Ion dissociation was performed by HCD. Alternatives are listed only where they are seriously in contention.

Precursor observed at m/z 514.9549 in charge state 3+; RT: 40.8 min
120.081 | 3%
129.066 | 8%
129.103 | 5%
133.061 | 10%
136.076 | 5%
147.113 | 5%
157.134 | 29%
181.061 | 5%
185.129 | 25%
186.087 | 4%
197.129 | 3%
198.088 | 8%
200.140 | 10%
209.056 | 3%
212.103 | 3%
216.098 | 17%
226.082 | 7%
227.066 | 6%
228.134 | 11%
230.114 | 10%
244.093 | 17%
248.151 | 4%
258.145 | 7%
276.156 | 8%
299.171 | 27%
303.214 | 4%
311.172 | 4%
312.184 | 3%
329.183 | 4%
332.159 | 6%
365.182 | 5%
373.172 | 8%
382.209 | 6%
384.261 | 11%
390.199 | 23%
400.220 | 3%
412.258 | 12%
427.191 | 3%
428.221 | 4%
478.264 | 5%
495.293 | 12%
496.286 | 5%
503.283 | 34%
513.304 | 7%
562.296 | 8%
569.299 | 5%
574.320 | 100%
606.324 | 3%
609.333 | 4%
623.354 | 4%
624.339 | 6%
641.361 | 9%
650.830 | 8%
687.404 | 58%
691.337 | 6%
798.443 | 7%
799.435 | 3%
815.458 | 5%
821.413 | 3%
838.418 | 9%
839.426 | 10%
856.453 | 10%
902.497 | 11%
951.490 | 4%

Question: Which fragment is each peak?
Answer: 129.10 (y1-H2O), 147.11 (y1), 157.13 (a2), 185.13 (b2), 186.09 (internal AN), 198.09 (internal QS-H2O), 200.14 (internal NL-CO), 212.10 (internal TQ-H2O), 216.10 (internal QS), 226.08 (internal NE-H2O), 228.13 (internal NL), 230.11 (internal TQ), 244.09 (internal NE), 258.15 (y2-H2O), 276.16 (y2), 299.17 (b3), 311.17 (internal NLT-H2O), 329.18 (internal NLT), 373.17 (y3-NH3), 384.26 (a4), 390.20 (y3), 400.22 (internal ANLT), 412.26 (b4), 495.29 (b5-H2O), 503.28 (y4), 513.30 (b5), 574.32 (y5), 623.35 (b6-H2O), 624.34 (b6-NH3), 641.36 (b6), 687.40 (y6), 798.44 (y7-NH3), 815.46 (y7), 839.43 (b8-NH3), 856.45 (b8), 902.50 (y8)

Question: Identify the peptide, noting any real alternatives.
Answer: LANLTQSQIALNEK
P(correct): 99%
Other possibilities: -

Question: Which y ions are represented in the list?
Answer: y1, y2, y3, y4, y5, y6, y7 and y8.